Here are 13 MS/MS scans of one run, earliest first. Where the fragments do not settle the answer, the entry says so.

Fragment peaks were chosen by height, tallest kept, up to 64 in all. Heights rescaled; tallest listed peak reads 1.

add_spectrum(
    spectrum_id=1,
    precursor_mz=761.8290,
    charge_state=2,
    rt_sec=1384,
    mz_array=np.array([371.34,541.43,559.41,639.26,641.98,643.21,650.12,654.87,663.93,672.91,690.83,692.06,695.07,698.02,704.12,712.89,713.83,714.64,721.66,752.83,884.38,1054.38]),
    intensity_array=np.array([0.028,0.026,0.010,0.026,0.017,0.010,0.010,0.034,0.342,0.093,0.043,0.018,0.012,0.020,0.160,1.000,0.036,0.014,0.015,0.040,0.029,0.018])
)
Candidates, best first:
- [TMT6plex]-ES[Phospho]SRDTS[Phospho]PVR	25%
- [TMT6plex]-ESS[Phospho]RDTS[Phospho]PVR	25%
Too few site-determining ions to place the modification firmly.
Ion assignments (best match): 371.34 [y3], 541.43 [y5-H3PO4], 639.26 [y5], 712.89 [precursor-H3PO4^2], 752.83 [precursor-H2O^2], 884.38 [b5], 1054.38 [b7-H3PO4]

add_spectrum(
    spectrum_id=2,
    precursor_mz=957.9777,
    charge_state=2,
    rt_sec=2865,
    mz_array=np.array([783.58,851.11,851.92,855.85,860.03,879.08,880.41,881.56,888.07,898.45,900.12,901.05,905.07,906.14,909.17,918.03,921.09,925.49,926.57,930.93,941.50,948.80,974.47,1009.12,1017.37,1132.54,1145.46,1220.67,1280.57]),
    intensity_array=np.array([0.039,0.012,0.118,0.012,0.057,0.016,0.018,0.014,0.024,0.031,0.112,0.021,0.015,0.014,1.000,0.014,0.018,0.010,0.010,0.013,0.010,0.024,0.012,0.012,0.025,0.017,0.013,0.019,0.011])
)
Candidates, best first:
- [TMT6plex]-TQSIY[Phospho]DDK[TMT6plex]NHR	25%
- [TMT6plex]-TQS[Phospho]IYDDK[TMT6plex]NHR	20%
- [TMT6plex]-T[Phospho]QSIYDDK[TMT6plex]NHR	10%
Too few site-determining ions to place the modification firmly.
Ion assignments (best match): 783.58 [y4], 898.45 [y5], 1017.37 [b6]

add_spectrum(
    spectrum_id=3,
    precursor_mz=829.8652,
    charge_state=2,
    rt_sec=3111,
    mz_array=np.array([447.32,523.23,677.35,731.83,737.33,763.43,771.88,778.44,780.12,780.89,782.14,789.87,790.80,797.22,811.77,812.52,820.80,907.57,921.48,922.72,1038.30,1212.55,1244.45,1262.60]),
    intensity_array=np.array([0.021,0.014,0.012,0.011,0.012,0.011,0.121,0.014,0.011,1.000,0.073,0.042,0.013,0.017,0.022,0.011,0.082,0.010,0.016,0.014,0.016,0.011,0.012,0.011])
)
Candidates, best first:
- [TMT6plex]-S[Phospho]HSMETMVGSQR	65%
- [TMT6plex]-SHS[Phospho]METMVGSQR	35%
Too few site-determining ions to place the modification firmly.
Ion assignments (best match): 447.32 [y4], 523.23 [b3-H3PO4], 780.89 [precursor-H3PO4^2], 820.80 [precursor-H2O^2], 1212.55 [b8]

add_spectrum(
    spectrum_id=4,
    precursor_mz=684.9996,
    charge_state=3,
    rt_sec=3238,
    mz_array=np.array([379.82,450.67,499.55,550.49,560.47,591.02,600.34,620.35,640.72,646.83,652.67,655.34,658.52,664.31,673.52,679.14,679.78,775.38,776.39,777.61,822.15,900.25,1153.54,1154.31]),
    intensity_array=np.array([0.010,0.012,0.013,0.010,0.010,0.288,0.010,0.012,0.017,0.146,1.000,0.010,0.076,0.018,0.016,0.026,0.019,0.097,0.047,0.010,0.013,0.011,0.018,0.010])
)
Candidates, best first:
- [TMT6plex]-AGALMARPNS[Phospho]PQSSGSGR	90%
Elemental formula: C77[13C]4H139N27[15N]O30PS
Ion assignments: 591.02 [b10-H3PO4^2], 652.67 [precursor-H3PO4^3], 679.14 [precursor-H2O^3], 775.38 [y8], 776.39 [y8 13C], 1153.54 [y11]

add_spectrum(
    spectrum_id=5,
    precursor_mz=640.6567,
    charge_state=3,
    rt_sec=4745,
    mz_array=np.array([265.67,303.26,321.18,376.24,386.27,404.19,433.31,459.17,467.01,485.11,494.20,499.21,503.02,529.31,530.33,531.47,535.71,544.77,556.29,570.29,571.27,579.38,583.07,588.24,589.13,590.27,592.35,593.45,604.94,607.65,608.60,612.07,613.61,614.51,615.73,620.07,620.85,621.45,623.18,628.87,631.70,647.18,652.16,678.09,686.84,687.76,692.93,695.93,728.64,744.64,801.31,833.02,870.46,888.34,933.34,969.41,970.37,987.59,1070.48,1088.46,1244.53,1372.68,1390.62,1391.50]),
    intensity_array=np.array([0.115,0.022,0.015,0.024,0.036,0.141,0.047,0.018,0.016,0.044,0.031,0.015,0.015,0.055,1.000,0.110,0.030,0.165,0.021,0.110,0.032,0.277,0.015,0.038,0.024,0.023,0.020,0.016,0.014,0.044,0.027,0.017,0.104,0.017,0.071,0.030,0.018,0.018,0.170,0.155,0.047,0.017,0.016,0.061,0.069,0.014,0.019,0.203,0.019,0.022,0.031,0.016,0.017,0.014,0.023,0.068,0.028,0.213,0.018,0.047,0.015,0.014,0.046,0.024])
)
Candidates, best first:
- [TMT6plex]-AMSTT[Phospho]SVTSSQPGK[TMT6plex]	45%
- [TMT6plex]-AMST[Phospho]TSVTSSQPGK[TMT6plex]	25%
- [TMT6plex]-AMS[Phospho]TTSVTSSQPGK[TMT6plex]	20%
Too few site-determining ions to place the modification firmly.
Ion assignments (best match): 265.67 [y3^2], 376.24 [y1], 404.19 [a2], 433.31 [y2], 494.20 [b7^2], 530.33 [y3], 531.47 [y3 13C], 535.71 [b8-H2O^2], 544.77 [b8^2], 579.38 [b9-H2O^2], 588.24 [b9^2], 623.18 [b10-H2O^2 or b10-NH3^2], 631.70 [b10^2], 686.84 [b11-H2O^2], 695.93 [b11^2 or y12-H3PO4^2], 801.31 [b5], 888.34 [b6], 969.41 [b7-H2O], 970.37 [b7-H2O 13C], 987.59 [b7], 1088.46 [b8], 1390.62 [b11], 1391.50 [b11 13C]

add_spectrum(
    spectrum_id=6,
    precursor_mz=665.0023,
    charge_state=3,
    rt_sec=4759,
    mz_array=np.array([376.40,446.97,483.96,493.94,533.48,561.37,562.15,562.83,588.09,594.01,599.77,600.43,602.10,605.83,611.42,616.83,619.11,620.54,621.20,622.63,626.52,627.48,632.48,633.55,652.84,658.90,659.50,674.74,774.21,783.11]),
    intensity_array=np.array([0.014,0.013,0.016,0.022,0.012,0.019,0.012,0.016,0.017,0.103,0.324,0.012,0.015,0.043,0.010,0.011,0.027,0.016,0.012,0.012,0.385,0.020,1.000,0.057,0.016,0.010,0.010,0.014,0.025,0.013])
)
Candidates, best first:
- [TMT6plex]-T[Phospho]PLSNSRS[Phospho]SLNAK[TMT6plex]	35%
- [TMT6plex]-T[Phospho]PLSNSRSS[Phospho]LNAK[TMT6plex]	25%
- [TMT6plex]-T[Phospho]PLSNS[Phospho]RSSLNAK[TMT6plex]	10%
- [TMT6plex]-TPLS[Phospho]NSRS[Phospho]SLNAK[TMT6plex]	10%
Too few site-determining ions to place the modification firmly.
Ion assignments (best match): 493.94 [y7-H3PO4^2], 594.01 [y9-H3PO4^2], 632.48 [precursor-H3PO4^3], 774.21 [b11^2]

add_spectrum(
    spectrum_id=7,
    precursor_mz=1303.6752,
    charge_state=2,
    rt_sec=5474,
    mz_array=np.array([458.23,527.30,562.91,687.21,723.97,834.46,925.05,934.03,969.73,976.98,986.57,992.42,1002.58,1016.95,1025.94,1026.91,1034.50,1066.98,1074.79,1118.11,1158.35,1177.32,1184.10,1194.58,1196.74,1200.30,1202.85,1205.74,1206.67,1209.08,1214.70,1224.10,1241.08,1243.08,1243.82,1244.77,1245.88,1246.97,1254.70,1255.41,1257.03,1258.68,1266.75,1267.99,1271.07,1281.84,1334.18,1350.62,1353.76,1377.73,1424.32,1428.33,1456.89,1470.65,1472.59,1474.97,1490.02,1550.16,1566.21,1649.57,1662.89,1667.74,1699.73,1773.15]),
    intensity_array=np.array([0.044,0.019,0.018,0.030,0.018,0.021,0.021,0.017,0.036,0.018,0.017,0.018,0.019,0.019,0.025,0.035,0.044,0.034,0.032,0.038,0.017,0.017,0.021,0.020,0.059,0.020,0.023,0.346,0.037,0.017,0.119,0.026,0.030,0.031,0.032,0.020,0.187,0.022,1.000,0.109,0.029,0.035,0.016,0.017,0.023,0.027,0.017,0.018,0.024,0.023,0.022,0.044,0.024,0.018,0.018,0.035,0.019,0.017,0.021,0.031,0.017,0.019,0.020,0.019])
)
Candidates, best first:
- [TMT6plex]-LDS[Phospho]PSRS[Phospho]PSK[TMT6plex]VEVTEK[TMT6plex]	80%
- [TMT6plex]-LDS[Phospho]PS[Phospho]RSPSK[TMT6plex]VEVTEK[TMT6plex]	10%
- [TMT6plex]-LDSPS[Phospho]RS[Phospho]PSK[TMT6plex]VEVTEK[TMT6plex]	5%
Too few site-determining ions to place the modification firmly.
Ion assignments (best match): 458.23 [b2], 527.30 [b3-H3PO4], 834.46 [y5], 1034.50 [b7-H3PO4], 1254.70 [precursor-H3PO4^2], 1377.73 [y8], 1456.89 [y9-H2O], 1474.97 [y9]

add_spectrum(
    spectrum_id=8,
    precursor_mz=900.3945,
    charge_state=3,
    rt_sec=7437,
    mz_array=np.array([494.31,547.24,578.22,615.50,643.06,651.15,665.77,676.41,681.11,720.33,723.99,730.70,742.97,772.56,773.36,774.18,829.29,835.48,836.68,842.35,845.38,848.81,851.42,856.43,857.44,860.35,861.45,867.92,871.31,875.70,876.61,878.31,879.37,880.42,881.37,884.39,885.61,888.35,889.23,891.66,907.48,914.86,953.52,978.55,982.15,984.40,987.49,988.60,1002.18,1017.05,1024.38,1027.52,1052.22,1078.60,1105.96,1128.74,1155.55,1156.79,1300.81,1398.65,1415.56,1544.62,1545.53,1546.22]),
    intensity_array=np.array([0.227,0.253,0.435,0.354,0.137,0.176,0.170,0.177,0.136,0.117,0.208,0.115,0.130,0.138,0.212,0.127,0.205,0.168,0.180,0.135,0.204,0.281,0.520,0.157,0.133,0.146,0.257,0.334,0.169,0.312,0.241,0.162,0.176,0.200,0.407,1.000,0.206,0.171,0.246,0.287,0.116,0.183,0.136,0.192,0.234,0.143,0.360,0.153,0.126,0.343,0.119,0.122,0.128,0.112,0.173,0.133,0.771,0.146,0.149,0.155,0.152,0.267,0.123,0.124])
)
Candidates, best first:
- [TMT6plex]-SSS[Phospho]AMASANLADEPAPDVEAEDGR	40%
- [TMT6plex]-SS[Phospho]SAMASANLADEPAPDVEAEDGR	35%
- [TMT6plex]-S[Phospho]SSAMASANLADEPAPDVEAEDGR	10%
Too few site-determining ions to place the modification firmly.
Ion assignments (best match): 494.31 [y9^2], 547.24 [y5], 578.22 [y11^2], 615.50 [b10^2], 643.06 [y12^2], 676.41 [y6], 723.99 [b13-H3PO4^2], 772.56 [b14-H3PO4^2], 773.36 [b5], 774.18 [b5 13C], 856.43 [b16-H3PO4^2], 867.92 [precursor-H3PO4^3], 984.40 [b8-H2O], 987.49 [y9], 988.60 [y9 13C], 1155.55 [y11], 1415.56 [b12], 1544.62 [b13], 1545.53 [b13 13C]

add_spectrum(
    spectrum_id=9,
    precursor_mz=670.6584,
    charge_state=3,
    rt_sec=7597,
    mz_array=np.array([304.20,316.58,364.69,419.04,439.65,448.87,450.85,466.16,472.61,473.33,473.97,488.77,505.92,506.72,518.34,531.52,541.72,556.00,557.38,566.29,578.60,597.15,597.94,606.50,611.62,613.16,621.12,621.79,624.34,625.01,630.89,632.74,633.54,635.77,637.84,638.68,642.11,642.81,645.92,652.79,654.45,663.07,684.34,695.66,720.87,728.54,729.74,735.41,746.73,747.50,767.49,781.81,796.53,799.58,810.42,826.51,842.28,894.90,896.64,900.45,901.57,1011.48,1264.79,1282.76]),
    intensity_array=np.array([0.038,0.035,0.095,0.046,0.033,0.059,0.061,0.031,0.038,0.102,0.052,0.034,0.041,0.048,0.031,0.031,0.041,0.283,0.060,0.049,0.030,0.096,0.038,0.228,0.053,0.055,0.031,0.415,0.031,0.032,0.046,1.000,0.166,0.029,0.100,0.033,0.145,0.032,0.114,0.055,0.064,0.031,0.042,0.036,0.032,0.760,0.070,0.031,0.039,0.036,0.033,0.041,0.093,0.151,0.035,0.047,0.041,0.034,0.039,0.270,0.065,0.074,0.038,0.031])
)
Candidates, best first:
- [TMT6plex]-ST[Phospho]PTAEDVTAPLVDER	70%
- [TMT6plex]-S[Phospho]TPTAEDVTAPLVDER	25%
Too few site-determining ions to place the modification firmly.
Ion assignments (best match): 304.20 [y2], 364.69 [y6^2], 450.85 [y8^2], 518.34 [y4], 556.00 [b8^2], 557.38 [b9-H3PO4^2], 597.15 [b9-H2O^2], 606.50 [b9^2], 632.74 [b10-H2O^2], 642.11 [b10^2], 728.54 [y6], 767.49 [b5], 796.53 [b13^2], 799.58 [y7], 896.64 [b6], 900.45 [y8], 901.57 [y8 13C], 1011.48 [b7], 1282.76 [b10]

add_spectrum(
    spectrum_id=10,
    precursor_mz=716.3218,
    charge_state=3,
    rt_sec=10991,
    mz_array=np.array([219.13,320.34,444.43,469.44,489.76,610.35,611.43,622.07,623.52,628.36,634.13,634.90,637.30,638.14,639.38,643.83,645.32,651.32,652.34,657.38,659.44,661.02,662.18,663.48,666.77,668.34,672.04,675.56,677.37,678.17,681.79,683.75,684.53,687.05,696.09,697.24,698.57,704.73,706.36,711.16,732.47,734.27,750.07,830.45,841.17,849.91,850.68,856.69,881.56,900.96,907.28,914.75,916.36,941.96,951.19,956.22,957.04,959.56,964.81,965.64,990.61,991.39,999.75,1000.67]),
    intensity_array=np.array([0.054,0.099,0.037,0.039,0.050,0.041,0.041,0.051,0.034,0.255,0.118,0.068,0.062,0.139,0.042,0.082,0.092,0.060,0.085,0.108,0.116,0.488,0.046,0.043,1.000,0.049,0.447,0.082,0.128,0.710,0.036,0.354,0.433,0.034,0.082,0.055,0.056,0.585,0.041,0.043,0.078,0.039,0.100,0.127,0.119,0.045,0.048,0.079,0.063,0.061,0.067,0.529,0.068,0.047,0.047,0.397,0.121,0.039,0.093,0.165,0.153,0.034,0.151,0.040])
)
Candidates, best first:
- [TMT6plex]-SATSSS[Phospho]PGS[Phospho]PIHSLETSL	25%
- [TMT6plex]-SATSSSPGS[Phospho]PIHS[Phospho]LETSL	15%
- [TMT6plex]-SATS[Phospho]SSPGS[Phospho]PLHSLETSL	15%
- [TMT6plex]-SATSSS[Phospho]PGSPIHS[Phospho]LETSL	10%
Ion assignments (best match): 219.13 [y2], 320.34 [y3], 610.35 [y12-H3PO4^2], 645.32 [b5-H2O], 659.44 [y12^2], 663.48 [b5], 683.75 [precursor-H3PO4^3], 732.47 [b6-H3PO4], 750.07 [b12^2], 830.45 [b6], 849.91 [b14^2], 881.56 [y8-H2O], 914.75 [b15^2], 959.56 [b17-H3PO4^2], 964.81 [b16^2]

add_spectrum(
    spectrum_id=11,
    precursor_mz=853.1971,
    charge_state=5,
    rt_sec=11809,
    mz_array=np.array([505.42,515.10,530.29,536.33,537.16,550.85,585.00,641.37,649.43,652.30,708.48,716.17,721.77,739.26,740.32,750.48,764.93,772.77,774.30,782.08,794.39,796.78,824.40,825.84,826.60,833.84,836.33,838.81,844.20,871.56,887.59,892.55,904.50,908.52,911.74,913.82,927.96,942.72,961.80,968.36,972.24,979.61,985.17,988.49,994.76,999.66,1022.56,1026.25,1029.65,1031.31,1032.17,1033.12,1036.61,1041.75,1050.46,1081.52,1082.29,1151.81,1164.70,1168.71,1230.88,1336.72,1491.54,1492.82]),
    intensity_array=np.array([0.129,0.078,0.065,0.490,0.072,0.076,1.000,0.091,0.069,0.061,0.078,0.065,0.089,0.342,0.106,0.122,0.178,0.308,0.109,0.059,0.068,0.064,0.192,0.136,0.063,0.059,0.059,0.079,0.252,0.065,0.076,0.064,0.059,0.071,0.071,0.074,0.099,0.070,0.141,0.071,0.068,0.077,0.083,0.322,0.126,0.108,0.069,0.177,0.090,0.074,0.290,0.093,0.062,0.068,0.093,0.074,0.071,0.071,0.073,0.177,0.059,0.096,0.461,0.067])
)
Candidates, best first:
- [TMT6plex]-GHDLS[Phospho]PLASDILTNTSGS[Phospho]MDEGDDYLPPTTPAVEK[TMT6plex]	10%
- [TMT6plex]-GHDLSPLAS[Phospho]DILTNTSGS[Phospho]MDEGDDYLPPTTPAVEK[TMT6plex]	10%
- [TMT6plex]-GHDLS[Phospho]PLASDILTNTS[Phospho]GSMDEGDDYLPPTTPAVEK[TMT6plex]	10%
- [TMT6plex]-GHDLSPLAS[Phospho]DILTNTS[Phospho]GSMDEGDDYLPPTTPAVEK[TMT6plex]	10%
Too few site-determining ions to place the modification firmly.
Ion assignments (best match): 505.42 [y2], 536.33 [y8^2], 550.85 [b8^2], 585.00 [y9^2], 641.37 [y10^2], 708.48 [b11^2], 716.17 [b12-H3PO4^2], 764.93 [b12^2], 772.77 [y5], 988.49 [y16^2], 1029.65 [b7 or b18-H3PO4^2], 1151.81 [y9-NH3], 1168.71 [y9], 1491.54 [b25^2]

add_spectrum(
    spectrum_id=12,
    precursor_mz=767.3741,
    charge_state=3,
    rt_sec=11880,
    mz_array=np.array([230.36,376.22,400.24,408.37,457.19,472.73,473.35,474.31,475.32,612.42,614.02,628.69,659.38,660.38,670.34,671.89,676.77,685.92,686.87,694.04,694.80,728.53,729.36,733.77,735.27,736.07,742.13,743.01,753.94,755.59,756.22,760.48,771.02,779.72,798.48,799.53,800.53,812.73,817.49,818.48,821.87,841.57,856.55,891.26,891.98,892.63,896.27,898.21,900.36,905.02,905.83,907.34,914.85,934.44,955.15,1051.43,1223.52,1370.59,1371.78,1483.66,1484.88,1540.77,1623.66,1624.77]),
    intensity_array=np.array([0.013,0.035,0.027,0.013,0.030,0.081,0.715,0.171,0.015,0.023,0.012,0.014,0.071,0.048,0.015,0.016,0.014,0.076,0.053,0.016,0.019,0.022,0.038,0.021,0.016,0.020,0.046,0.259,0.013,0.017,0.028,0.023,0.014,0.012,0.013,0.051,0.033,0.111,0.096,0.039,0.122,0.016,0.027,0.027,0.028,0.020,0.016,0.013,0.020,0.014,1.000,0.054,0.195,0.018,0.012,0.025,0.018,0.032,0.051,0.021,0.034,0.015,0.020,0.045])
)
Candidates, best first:
- [TMT6plex]-SSSMSY[Phospho]VDGFIGTWPK[TMT6plex]	75%
- [TMT6plex]-SSSMS[Phospho]YVDGFIGTWPK[TMT6plex]	20%
Too few site-determining ions to place the modification firmly.
Ion assignments (best match): 473.35 [y2], 474.31 [y2 13C], 612.42 [b9^2], 659.38 [y3], 685.92 [b10^2], 760.48 [y4], 799.53 [y5-H2O], 812.73 [b13-H2O^2 or b13-NH3^2], 817.49 [y5], 818.48 [y5 13C], 905.83 [y13^2], 914.85 [b14^2], 1051.43 [b7], 1223.52 [b9], 1370.59 [b10], 1483.66 [b11], 1623.66 [b13-H2O]

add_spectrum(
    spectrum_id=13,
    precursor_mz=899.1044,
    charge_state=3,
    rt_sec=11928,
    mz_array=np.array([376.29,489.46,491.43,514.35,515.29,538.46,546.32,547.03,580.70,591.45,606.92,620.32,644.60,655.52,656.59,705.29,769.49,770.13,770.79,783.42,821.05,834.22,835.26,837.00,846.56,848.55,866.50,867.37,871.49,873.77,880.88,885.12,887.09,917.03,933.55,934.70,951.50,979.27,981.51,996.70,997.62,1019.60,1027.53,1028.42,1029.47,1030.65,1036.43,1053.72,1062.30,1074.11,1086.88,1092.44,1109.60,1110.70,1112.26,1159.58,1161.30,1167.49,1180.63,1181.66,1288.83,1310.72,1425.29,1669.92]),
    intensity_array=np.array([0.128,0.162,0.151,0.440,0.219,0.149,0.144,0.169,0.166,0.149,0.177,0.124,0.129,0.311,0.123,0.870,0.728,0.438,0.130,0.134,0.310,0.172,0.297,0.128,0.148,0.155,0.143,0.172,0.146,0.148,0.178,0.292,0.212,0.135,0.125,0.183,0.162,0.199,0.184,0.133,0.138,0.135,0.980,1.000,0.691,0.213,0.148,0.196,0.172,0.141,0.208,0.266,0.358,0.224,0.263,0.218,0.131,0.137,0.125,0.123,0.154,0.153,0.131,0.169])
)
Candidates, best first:
- [TMT6plex]-LEGAGS[Phospho]ATIAEVEMPFYEDK[TMT6plex]	80%
- [TMT6plex]-LEGAGSAT[Phospho]IAEVEMPFYEDK[TMT6plex]	15%
Too few site-determining ions to place the modification firmly.
Ion assignments (best match): 376.29 [y1], 491.43 [y2], 514.35 [y6^2], 620.32 [y3], 644.60 [y8^2], 655.52 [b11^2], 705.29 [b12^2], 769.49 [b13^2], 783.42 [y4], 835.26 [b14^2], 866.50 [precursor-H3PO4^3], 867.37 [a7], 1027.53 [y6], 1109.60 [b9], 1110.70 [b9 13C], 1180.63 [b10], 1310.72 [b12-H3PO4]

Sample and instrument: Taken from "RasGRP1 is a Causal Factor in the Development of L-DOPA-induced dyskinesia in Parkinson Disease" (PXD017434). The specimen is from Mus musculus. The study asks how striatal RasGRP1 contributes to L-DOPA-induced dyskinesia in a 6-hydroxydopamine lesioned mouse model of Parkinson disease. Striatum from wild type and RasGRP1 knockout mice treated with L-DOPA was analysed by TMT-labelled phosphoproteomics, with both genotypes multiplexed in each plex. Striatum lysed in RIPA, acetone precipitated, reduced/alkylated, trypsin digested, TMT labelled and pooled; phosphopeptides enriched with Fe-NTA; nanoLC on PepMap C18 (240 min gradient), Orbitrap Fusion SPS-MS3. Conditions of this sample: material: striatum; treatment: L-DOPA; extract: phosphopeptide enrichment (Fe-NTA). Proteolysis: trypsin. Measured on Orbitrap Fusion (CID). The fragment scans are low resolution (about ±0.5 m/z).